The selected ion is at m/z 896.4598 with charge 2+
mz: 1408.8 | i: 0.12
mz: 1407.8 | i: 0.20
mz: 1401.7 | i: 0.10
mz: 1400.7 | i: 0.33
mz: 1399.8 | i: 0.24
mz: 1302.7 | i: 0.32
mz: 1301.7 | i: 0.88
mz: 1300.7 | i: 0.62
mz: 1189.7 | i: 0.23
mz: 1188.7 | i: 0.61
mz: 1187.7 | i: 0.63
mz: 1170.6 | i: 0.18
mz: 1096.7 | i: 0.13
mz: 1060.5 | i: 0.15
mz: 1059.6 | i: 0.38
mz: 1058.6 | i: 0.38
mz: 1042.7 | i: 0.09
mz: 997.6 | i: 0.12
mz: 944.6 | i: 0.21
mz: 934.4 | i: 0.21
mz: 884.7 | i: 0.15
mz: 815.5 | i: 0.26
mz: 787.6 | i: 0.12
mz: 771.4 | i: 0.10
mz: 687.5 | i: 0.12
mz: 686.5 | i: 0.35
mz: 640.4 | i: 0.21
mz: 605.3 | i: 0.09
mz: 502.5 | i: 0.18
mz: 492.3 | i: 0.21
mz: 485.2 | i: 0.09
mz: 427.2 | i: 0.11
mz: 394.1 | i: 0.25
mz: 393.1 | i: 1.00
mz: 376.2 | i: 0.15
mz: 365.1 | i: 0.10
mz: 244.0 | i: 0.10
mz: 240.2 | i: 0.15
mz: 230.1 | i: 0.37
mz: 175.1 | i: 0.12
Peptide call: NDYVIENEEALTLLR (prob. 0.99)
Modifications: none
Stretches of unproven order: N1-D2, A10-L11, T12-L14
Peaks accounted for: y1 (175.1), b2 (230.1), a3 (365.1), b3-NH3 (376.2), b3 (393.1), b3 iso1 (394.1), b4 (492.3), y4 (502.5), b5 (605.3), y6 (686.5), y6 iso1 (687.5), y7 (815.5), y8 (944.6), y9 (1058.6), y10-NH3 (1170.6), y10 (1187.7), y11 (1300.7), y12 (1399.8)

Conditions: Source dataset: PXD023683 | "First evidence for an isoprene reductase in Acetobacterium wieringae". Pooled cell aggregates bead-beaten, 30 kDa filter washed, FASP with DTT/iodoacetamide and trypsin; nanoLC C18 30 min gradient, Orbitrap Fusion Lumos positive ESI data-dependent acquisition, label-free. The sample: organism: enrichment culture (Acetobacterium wieringae and Comamonas sp.); material: cells; medium: H2/bicarbonate minimal medium; treatment: no isoprene; time: 10 days. The sample was digested using trypsin. Recorded with HCD fragmentation (instrument: Orbitrap Fusion Lumos). MS2 resolution: low (0.5 m/z tolerance).